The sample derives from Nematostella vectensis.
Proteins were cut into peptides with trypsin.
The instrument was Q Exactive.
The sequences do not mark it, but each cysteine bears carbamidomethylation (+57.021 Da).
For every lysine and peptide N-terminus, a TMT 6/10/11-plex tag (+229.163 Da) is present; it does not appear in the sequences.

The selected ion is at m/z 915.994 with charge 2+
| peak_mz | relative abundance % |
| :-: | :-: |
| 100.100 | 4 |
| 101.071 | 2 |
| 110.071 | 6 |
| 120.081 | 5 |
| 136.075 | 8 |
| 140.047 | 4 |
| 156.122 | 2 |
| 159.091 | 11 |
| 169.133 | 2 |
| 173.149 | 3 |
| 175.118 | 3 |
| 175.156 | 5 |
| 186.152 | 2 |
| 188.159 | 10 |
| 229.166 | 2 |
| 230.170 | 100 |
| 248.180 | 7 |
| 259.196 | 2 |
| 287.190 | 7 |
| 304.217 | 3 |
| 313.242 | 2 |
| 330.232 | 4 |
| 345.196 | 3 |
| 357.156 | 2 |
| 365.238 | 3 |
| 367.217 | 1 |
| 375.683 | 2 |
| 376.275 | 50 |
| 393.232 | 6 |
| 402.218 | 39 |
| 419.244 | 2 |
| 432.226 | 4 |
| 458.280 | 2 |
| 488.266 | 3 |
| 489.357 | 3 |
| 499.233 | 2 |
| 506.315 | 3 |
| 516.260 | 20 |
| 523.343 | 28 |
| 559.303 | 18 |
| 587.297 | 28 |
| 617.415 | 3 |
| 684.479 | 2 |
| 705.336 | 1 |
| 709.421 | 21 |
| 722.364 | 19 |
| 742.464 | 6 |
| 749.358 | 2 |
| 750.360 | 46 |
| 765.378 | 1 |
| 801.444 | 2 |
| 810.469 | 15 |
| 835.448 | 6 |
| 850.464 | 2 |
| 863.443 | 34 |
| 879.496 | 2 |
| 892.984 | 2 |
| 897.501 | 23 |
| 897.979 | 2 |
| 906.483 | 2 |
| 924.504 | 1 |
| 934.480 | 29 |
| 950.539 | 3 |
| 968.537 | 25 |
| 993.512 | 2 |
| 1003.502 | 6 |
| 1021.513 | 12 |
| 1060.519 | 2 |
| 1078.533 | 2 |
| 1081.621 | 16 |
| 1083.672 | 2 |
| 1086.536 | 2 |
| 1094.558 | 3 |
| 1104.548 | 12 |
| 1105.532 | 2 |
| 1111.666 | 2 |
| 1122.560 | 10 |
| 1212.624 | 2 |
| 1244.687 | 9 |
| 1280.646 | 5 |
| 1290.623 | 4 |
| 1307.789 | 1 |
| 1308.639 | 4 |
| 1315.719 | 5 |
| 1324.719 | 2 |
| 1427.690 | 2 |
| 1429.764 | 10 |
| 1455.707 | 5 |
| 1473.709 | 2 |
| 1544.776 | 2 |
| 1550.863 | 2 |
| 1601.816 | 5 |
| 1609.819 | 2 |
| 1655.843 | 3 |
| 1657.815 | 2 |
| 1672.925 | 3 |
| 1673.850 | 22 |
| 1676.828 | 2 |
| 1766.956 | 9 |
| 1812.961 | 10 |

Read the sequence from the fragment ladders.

A precursor at m/z 915.994 with charge 2+ means a neutral mass of 1829.973 Da.

In the y series, reading runs from the C-terminus and begins at water plus a proton (19.018):
y1 376.275: +357.257 = K(+229.16)
y2 523.343: +147.068 = F
y3 709.421: +186.078 = W
y4 810.469: +101.048 = T
y5 897.501: +87.032 = S
y6 968.537: +71.036 = A
y7 1081.621: +113.084 = L/I
y8 1244.687: +163.066 = Y
y9 1315.719: +71.032 = A
y10 1429.764: +114.045 = N
MH+ - last y ion: 401.22 = a gap that fits D + G, after taking off the terminal +229.16 (order open)

b ions: N-terminus first, starting mass one proton (1.007):
b1 287.190: +286.183 = G with the terminal +229.16
b2 402.218: +115.028 = D
b3 516.260: +114.042 = N
b4 587.297: +71.037 = A
b5 750.360: +163.063 = Y
b6 863.443: +113.083 = L/I
b7 934.480: +71.037 = A
b8 1021.513: +87.033 = S
b9 1122.560: +101.047 = T
b10 1308.639: +186.079 = W
b11 1455.707: +147.068 = F
Step from the last b ion to MH+ less water: 357.26 = K(+229.16)

The match is the peptide GDNAYLASTWFK. Its calculated mass is 1829.972 Da. Note that the steps do not separate L from I.

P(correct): 99%
Fragment ions: tag ion at 230.170 | y1 at 376.275 | b5 at 750.360 | b2 at 402.218 | b6 at 863.443 | b7 at 934.480 | y2 at 523.343 | b4 at 587.297 | y6 at 968.537 | y5 at 897.501 | y3 at 709.421 | b3 at 516.260 | a5 at 722.364 | a4 at 559.303 | y7 at 1081.621 | y4 at 810.469 | b9-H2O at 1104.548 | b8 at 1021.513 | Imm-W at 159.091 | b9 at 1122.560 | y10 at 1429.764 | y8 at 1244.687 | Imm-Y at 136.075 | b1 at 287.190 | a6 at 835.448 | b8-H2O at 1003.502 | a10 at 1280.646 | b11 at 1455.707 | Imm-F at 120.081 | y9 at 1315.719 | b10 at 1308.639 | b10-H2O at 1290.623 | a3 at 488.266 | a9 at 1094.558 | y2-NH3 at 506.315 | a1 at 259.196 | a7 at 906.483 | a8 at 993.512 | b9-NH3 at 1105.532 | y5-H2O at 879.496 | b3-NH3 at 499.233